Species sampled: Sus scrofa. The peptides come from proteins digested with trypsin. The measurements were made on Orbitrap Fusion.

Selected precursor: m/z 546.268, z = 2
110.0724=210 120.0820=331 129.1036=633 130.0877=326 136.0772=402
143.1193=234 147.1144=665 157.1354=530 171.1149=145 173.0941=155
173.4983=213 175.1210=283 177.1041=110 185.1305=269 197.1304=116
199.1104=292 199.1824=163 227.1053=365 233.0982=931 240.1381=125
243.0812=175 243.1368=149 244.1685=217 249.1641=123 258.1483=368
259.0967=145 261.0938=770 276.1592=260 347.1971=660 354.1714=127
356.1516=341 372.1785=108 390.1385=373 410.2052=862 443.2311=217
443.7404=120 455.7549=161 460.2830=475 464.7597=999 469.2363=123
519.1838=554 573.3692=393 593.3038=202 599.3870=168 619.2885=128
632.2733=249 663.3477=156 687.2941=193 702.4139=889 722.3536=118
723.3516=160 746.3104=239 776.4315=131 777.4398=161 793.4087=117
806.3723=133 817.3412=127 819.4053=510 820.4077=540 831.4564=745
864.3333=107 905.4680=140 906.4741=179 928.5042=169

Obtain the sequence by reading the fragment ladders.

The 2+ precursor at m/z 546.268 corresponds to a neutral mass of 1090.521 Da.

y fragments, read from the C-terminus, starting with one water and one proton (19.018):
y1 147.1144: +128.0966 = K
y2 276.1592: +129.0448 = E
y3 347.1971: +71.0379 = A
y4 460.2830: +113.0859 = L/I
y5 573.3692: +113.0862 = L/I
y6 702.4139: +129.0447 = E
y7 831.4564: +129.0425 = E
y8 928.5042: +97.0478 = P
What remains between the final y ion and the whole peptide (MH+)? 163.02 = M(+31.99)

Beginning at a proton (1.007), read the b ions from the N-terminus:
b2 261.0938: +260.0865 = a gap consistent with C(+58.01) + V, or E + M
b3 390.1385: +129.0447 = E
b4 519.1838: +129.0453 = E
b5 632.2733: +113.0895 = L/I

Answer: the peptide is M(+31.99)PEEILAEK, with calculated mass 1090.522 Da. Note that the steps do not separate L from I.

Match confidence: strong
Fragment ions: y1-H2O+ 129.1036; y1-NH3+ 130.0877; y1+ 147.1144; LA-CO internal 157.1354; LA internal 185.1305; PE-CO internal 199.1104; PE internal 227.1053; a2+ 233.0982; b2-H2O+ 243.0812; EI internal 243.1368; y2-H2O+ 258.1483; EE internal 259.0967; b2+ 261.0938; y2+ 276.1592; y3+ 347.1971; EEI-H2O internal 354.1714; PEE internal 356.1516; EEI internal 372.1785; b3+ 390.1385; y8-H2O++ 455.7549; y4+ 460.2830; y8++ 464.7597; PEEI internal 469.2363; b4+ 519.1838; y5+ 573.3692; b5+ 632.2733; y6+ 702.4139; y7+ 831.4564; y8+ 928.5042